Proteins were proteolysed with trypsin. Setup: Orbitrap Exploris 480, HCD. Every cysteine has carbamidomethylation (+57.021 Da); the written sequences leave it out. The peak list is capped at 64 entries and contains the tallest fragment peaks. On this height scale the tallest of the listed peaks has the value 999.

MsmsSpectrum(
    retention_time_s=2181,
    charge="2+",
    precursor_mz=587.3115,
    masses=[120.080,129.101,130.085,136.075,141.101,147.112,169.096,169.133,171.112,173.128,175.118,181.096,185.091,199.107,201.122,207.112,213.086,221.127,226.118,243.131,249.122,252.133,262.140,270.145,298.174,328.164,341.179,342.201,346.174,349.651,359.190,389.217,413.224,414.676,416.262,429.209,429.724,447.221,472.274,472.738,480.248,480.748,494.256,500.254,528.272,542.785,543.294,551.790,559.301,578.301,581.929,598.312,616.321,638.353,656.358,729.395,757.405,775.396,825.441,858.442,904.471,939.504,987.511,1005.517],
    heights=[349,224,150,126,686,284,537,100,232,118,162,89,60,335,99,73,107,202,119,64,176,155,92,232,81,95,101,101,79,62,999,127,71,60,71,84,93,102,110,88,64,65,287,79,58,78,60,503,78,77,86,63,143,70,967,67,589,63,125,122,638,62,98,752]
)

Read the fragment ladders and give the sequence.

Charge 2+ and m/z 587.3115 put the neutral mass of the precursor at 1172.608 Da.

Start at 19.018 (water plus a proton) and follow the y series from the C-terminus:
y1 147.112: +128.094 = K
y2 262.140: +115.028 = D
y3 359.190: +97.050 = P
y4 472.274: +113.084 = L/I
y5 559.301: +87.027 = S
y6 656.358: +97.057 = P
y7 757.405: +101.047 = T
y8 904.471: +147.066 = F
y9 1005.517: +101.046 = T
Final y -> MH+: 168.10 = perhaps A + P (order unknown)

From the N-terminus, the b series, with one proton (1.007) as its origin:
b2 169.096: +168.089 = perhaps A + P (order unknown)
b3 270.145: +101.049 = T

Partial sequence: [gap 168.089]TFTPSLPDK. L is written for L/I.

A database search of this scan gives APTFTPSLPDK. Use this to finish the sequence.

AP weighs 168.090, for the gap of 168.089.
Calculated mass 1172.608 Da; observed 1172.608 Da.

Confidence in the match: 99%
Annotated peaks: 147.112 [y1] | 262.140 [y2] | 359.190 [y3] | 472.274 [y4] | 559.301 [y5] | 656.358 [y6] | 757.405 [y7] | 904.471 [y8] | 1005.517 [y9] | 551.790 [y10^2] | 169.096 [b2] | 270.145 [b3] | 129.101 [y1-H2O] | 130.085 [y1-NH3] | 341.179 [y3-H2O] | 638.353 [y6-H2O] | 987.511 [y9-H2O] | 494.256 [y9-H2O^2] | 542.785 [y10-H2O^2] | 252.133 [b3-H2O] | 141.101 [a2] | 578.301 [prec-H2O^2] | 171.112 [internal-PT-CO] | 173.128 [internal-SL-CO] | 181.096 [internal-PT-H2O] | 185.091 [internal-PS] | 199.107 [internal-PT] | 201.122 [internal-SL] | 213.086 [internal-PD] | 221.127 [internal-TF-CO] | 249.122 [internal-TF] | 298.174 [internal-PSL] | 328.164 [internal-PTF-H2O] | 346.174 [internal-PTF] | 447.221 [internal-PTFT] | 120.080 [imm F]